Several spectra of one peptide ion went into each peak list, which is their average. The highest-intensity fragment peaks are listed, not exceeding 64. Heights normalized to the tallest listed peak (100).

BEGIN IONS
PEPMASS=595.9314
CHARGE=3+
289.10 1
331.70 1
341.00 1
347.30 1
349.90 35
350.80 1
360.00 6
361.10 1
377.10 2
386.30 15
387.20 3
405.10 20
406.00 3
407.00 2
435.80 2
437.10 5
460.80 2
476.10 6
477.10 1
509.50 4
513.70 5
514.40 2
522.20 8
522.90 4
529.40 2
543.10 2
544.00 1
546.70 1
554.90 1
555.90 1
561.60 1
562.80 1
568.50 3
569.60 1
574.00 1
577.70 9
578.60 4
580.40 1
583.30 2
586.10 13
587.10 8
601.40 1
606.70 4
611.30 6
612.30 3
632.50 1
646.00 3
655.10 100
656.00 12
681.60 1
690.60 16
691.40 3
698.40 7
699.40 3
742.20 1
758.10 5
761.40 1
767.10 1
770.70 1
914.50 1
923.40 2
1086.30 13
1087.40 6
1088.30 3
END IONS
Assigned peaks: 349.90 y7++, 386.30 y4, 387.20 y4 isotope, 435.80 y9++, 437.10 y13+++, 509.50 y10++, 577.70 y11++, 646.00 y13-H2O++, 655.10 y13++, 690.60 y14++, 698.40 y7, 699.40 y7 isotope
Candidate sequences:
  CEACAPGHFGDPSKPGGR	very high, 99%
Modified residues: none | Chemical formula: C74H112N24O24S2 | Calculated monoisotopic mass: 1784.7723 Da | Explained intensity: 53% | Bond coverage: 7 of 17 | Species: Rattus norvegicus

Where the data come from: Sample species: Rattus norvegicus. Which fragmentation method? CID. Fragment m/z values are accurate only to about 0.5.